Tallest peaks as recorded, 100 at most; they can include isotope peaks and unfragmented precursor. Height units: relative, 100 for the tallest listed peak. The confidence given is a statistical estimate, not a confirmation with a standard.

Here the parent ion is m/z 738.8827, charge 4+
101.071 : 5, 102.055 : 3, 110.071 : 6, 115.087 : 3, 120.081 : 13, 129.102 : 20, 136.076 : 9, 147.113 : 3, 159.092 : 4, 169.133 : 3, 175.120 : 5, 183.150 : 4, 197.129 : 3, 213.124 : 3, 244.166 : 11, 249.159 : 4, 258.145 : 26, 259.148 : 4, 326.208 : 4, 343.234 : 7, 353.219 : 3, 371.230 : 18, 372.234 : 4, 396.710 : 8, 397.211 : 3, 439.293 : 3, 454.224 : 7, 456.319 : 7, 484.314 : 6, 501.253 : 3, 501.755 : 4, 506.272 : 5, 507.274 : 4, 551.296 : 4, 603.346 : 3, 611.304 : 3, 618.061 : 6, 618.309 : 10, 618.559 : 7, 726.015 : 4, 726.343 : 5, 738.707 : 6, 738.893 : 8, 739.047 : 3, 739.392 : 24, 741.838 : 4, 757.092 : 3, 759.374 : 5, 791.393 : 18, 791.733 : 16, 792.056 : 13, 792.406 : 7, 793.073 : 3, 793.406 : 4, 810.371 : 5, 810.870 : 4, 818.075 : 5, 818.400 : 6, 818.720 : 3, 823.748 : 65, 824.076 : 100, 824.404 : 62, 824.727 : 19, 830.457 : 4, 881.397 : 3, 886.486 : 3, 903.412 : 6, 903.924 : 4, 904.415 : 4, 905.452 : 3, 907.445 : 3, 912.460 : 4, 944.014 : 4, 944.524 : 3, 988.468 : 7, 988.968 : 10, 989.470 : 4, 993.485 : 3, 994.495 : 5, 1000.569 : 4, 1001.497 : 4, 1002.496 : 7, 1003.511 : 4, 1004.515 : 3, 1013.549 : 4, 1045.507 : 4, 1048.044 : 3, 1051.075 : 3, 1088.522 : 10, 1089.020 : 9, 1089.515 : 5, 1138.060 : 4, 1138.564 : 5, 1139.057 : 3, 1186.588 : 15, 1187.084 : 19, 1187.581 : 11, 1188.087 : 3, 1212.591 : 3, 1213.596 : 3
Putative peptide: SGLLLPPVSLGLWHNFGAADDFENARR (secure, 99%)
Modified residues: none | Chemical formula: C134H202N38O38 | Calculated mass: 2951.5042 Da | Mass error: -0.9 ppm | Bond coverage: 13 of 26 | Protein match: Aldo/keto reductase (Amuc_1527, B2ULG1) | Protein's organism: Akkermansia muciniphila | Observed mass: 2951.502 Da
Interpreted peaks:
| m/z | ion |
|---|---|
| 102.055 | imm. E |
| 110.071 | imm. H |
| 120.081 | imm. F |
| 159.092 | imm. W |
| 169.133 | internal PV-CO |
| 175.120 | y(1) |
| 197.129 | internal PV |
| 258.145 | b(3) |
| 259.148 | b(3) M+1 |
| 343.234 | a(4) |
| 353.219 | b(4)-H2O |
| 371.230 | b(4) |
| 372.234 | b(4) M+1 |
| 396.710 | y(6)++ |
| 397.211 | y(6)++ M+1 |
| 454.224 | y(7)++ |
| 456.319 | a(5) |
| 484.314 | b(5) |
| 726.015 | y(19)+++ |
| 726.343 | y(19)+++ M+1 |
| 741.838 | y(13)++ |
| 791.393 | y(21)+++ |
| 791.733 | y(21)+++ M+1 |
| 792.406 | y(6) |
| 793.406 | y(6) M+1 |
| 810.371 | y(14)++ |
| 810.870 | y(14)++ M+1 |
| 823.748 | y(22)+++ |
| 824.076 | y(22)+++ M+1 |
| 824.404 | y(22)+++ M+2 |
| 886.486 | b(17)-NH3++ |
| 903.412 | y(15)++ |
| 907.445 | y(7) |
| 988.468 | y(17)++ |
| 988.968 | y(17)++ M+1 |
| 989.470 | y(17)++ M+2 |
| 1088.522 | y(19)++ |
| 1089.020 | y(19)++ M+1 |
| 1089.515 | y(19)++ M+2 |
| 1138.060 | y(20)++ |
| 1138.564 | y(20)++ M+1 |
| 1139.057 | y(20)++ M+2 |
| 1186.588 | y(21)++ |
| 1187.084 | y(21)++ M+1 |
| 1187.581 | y(21)++ M+2 |
| 1188.087 | y(21)++ M+3 |

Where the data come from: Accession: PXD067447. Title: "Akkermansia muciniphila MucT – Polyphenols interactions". Sample origin: Akkermansia muciniphila ATCC BAA-835. Conditions of this sample: strain: MucT (ATCC BAA-835); material: cells; medium: basal medium; treatment: vehicle control; time: 12 h. Proteins were proteolysed with trypsin. Data were collected with HCD fragmentation on Orbitrap Exploris 480.